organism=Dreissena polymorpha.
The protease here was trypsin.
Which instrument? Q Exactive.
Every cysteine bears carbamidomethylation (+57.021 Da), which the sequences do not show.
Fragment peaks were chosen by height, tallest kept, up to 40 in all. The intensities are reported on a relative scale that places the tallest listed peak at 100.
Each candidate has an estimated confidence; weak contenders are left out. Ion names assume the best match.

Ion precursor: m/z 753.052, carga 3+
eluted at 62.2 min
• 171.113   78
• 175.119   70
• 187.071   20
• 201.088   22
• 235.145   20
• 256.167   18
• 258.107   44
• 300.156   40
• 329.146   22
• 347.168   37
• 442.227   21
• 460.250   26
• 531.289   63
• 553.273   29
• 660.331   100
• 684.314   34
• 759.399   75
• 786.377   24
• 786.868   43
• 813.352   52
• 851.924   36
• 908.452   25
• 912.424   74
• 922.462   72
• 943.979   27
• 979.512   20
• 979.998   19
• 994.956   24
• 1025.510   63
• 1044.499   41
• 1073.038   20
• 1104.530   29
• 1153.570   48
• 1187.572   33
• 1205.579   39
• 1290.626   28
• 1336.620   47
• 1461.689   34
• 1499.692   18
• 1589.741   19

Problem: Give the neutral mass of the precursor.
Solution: 2256.134 Da, which is the difference m/z − 1.00728 multiplied by 3.

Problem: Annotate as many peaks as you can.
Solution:
b2 171.113
y1 175.119
internal-GE 187.071
internal-EA 201.088
internal-AAL 256.167
internal-GEA 258.107
b3 300.156
internal-GEAA 329.146
b5 442.227
y4 553.273
y5 684.314
y13-H2O²⁺ 786.377
y13-NH3²⁺ 786.868
y6 813.352
y14²⁺ 851.924
y15²⁺ 908.452
y7 912.424
y16²⁺ 943.979
y17²⁺ 979.512
y8 1025.510
y9 1153.570
y10 1290.626
y12 1461.689
y13 1589.741

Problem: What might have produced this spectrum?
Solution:
1. LGEAALLQGNHQIVEMSYQR: firm

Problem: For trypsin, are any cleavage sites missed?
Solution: None.

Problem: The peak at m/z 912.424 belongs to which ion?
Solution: m/z 912.424 represents y7, namely the last 7 residues (VEMSYQR), charge 1+.

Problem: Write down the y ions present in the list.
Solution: y1, y4, y5, y6, y7, y8, y9, y10, y12, y13, y14, y15, y16 and y17.

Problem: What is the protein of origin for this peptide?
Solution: Coatomer subunit alpha (DPMN_160863, A0A9D4ENX9), residues 742 to 761 (other genes whose proteins hold it: 1).